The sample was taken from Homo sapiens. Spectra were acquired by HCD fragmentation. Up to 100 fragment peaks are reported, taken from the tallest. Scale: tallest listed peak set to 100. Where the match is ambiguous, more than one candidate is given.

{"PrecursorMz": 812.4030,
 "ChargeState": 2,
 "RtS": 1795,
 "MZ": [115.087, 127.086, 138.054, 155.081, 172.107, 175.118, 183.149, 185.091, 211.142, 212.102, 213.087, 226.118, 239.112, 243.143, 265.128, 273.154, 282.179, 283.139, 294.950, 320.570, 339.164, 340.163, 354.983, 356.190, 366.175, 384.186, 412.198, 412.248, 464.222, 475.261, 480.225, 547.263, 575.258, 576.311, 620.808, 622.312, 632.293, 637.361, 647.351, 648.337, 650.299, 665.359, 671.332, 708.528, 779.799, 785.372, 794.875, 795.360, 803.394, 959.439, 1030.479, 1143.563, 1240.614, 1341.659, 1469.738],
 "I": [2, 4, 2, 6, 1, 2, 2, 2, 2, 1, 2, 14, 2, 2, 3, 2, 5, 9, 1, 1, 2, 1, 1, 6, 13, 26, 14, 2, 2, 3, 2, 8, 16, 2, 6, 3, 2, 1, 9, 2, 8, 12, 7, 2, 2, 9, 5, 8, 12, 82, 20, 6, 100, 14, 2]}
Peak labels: 175.118 (y(1)), 475.261 (y(4)), 959.439 (y(8)), 480.225 (y(8)++), 1030.479 (y(9)), 1143.563 (y(10)), 1240.614 (y(11)), 620.808 (y(11)++), 1341.659 (y(12)), 671.332 (y(12)++), 155.081 (b(2)), 283.139 (b(3)), 384.186 (b(4)), 665.359 (b(7)), 265.128 (b(3)-H2O), 366.175 (b(4)-H2O), 576.311 (b(6)-H2O), 647.351 (b(7)-H2O), 648.337 (b(7)-NH3), 127.086 (a(2)), 356.190 (a(4)), 637.361 (a(7)), 803.394 (p-H2O++), 183.149 (int. PL-CO), 211.142 (int. PL), 226.118 (int. PQ), 282.179 (int. PLA)
Peptide call: GPQTPLAPEEETQAR (prob. 0.99)
Modifications: none | Chemical formula: C68H110N20O26 | Share of listed intensity explained: 78% | Backbone bonds with an ion: 8 of 14 | Source protein: Choline/ethanolamine transporter FLVCR1 (FLVCR1, Q9Y5Y0) | Order not shown by the fragments: G1-P2, P8-E11, T12-A14